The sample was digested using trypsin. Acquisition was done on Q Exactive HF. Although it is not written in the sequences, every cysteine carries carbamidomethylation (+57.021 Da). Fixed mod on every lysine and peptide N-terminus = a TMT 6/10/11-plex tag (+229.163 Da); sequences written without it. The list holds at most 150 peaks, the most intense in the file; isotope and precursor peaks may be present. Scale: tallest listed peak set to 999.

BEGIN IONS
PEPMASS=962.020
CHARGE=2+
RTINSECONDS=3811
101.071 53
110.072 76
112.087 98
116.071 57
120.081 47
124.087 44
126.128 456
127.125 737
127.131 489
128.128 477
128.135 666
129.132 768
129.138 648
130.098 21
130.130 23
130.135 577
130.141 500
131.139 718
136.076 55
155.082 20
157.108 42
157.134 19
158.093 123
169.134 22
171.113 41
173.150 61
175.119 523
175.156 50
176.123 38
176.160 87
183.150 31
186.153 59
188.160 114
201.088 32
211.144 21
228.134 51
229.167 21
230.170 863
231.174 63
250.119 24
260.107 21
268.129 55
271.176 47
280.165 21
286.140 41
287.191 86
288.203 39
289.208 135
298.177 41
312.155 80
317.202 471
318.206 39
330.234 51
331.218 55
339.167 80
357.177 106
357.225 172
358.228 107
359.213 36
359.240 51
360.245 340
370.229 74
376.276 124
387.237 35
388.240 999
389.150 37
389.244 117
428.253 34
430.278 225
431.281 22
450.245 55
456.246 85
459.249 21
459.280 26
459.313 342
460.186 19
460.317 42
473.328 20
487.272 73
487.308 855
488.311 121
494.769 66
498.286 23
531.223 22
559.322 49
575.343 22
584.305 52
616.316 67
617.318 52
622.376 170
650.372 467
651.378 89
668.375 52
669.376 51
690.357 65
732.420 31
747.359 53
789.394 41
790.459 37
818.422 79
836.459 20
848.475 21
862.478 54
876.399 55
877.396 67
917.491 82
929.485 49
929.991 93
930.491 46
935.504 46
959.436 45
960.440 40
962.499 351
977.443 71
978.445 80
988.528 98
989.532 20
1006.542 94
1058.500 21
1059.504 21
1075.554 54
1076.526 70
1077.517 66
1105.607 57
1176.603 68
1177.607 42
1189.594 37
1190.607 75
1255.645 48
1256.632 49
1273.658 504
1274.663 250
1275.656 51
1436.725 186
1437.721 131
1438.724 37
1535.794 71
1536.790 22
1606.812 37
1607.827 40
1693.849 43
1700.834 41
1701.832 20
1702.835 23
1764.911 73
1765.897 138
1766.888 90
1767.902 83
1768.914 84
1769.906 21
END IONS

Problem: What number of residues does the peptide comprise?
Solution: A total of 16 residues.

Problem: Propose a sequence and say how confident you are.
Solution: SAVYPTSAVQMEAALR
Est. probability: 99%

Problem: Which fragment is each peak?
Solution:
  101.071 Q immonium
  112.087 R-NH3 immonium
  126.128 tag reporter
  127.125 tag reporter
  127.131 tag reporter
  128.128 tag reporter
  128.135 tag reporter
  129.132 tag reporter
  129.138 tag reporter
  130.130 tag reporter
  130.135 tag reporter
  130.141 tag reporter
  131.139 tag reporter
  136.076 Y immonium
  157.108 y1-H2O
  158.093 y1-NH3
  171.113 int AV
  175.119 y1
  176.123 y1 iso1
  201.088 int EA
  228.134 int VQ
  230.170 tag ion
  231.174 tag ion iso1
  260.107 int QM
  268.129 int PTS-H2O
  271.176 y2-NH3
  286.140 int PTS
  288.203 y2
  289.208 a1
  317.202 b1
  318.206 b1 iso1
  357.177 int PTSA
  359.240 y3
  360.245 a2
  370.229 b2-H2O
  388.240 b2
  389.150 int QME
  389.244 b2 iso1
  430.278 y4
  431.281 y4 iso1
  450.245 y8-H2O^2
  456.246 int PTSAV
  459.249 y8^2
  459.313 a3
  460.186 int QMEA
  460.317 a3 iso1
  487.308 b3
  488.311 b3 iso1
  494.769 y9^2
  559.322 y5
  584.305 int PTSAVQ
  622.376 a4
  650.372 b4
  651.378 b4 iso1
  690.357 y6
  818.422 y7
  848.475 b6
  917.491 y8
  935.504 b7
  988.528 y9
  989.532 y9 iso1
  1006.542 b8
  1075.554 y10
  1105.607 b9
  1176.603 y11
  1177.607 y11 iso1
  1255.645 y12-H2O
  1256.632 y12-NH3
  1273.658 y12
  1274.663 y12 iso1
  1275.656 y12 iso2
  1436.725 y13
  1437.721 y13 iso1
  1438.724 y13 iso2
  1535.794 y14
  1536.790 y14 iso1
  1606.812 y15
  1607.827 y15 iso1
Apparently also in the isolation window: GAEEMETVIPVDVM[Oxidation]R (2+, m/z 960.99): b2 358.228, b3 487.272, b4 616.316, b5 747.359, b6 876.399, b7 977.443, b9 1189.594